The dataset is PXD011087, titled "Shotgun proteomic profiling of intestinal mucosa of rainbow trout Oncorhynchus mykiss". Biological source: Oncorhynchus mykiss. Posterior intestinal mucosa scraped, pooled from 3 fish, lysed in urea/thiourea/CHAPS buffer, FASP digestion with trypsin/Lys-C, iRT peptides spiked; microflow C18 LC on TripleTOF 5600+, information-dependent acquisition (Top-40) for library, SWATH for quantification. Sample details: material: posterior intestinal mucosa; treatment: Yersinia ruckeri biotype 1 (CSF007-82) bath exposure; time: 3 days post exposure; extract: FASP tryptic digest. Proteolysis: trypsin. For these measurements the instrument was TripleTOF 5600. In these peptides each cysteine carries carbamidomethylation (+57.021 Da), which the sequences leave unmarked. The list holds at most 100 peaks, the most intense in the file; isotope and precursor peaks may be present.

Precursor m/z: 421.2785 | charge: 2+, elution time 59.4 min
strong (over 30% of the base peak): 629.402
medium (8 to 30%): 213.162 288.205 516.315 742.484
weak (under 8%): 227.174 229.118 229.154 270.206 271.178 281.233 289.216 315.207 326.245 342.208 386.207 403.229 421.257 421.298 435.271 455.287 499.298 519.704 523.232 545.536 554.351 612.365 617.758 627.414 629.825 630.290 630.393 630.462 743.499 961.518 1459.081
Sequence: VILLDIR [0.98]
Elemental formula: C39H72N10O10; Calculated mass: 840.5433 Da; Mass error: -1.0 ppm; Intensity explained: 94%; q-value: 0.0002; Precursor neutral mass: 840.542 Da; Order not shown by the fragments: I6-R7
Ions assigned:
629.402	y5
288.205	y2
516.315	y4
213.162	b2
742.484	y6
403.229	y3
326.245	b3
271.178	y2-NH3
227.174	internal IL
386.207	y3-NH3
612.365	y5-NH3
499.298	y4-NH3
455.287	internal ILLD
315.207	y5++
229.118	internal LD
554.351	b5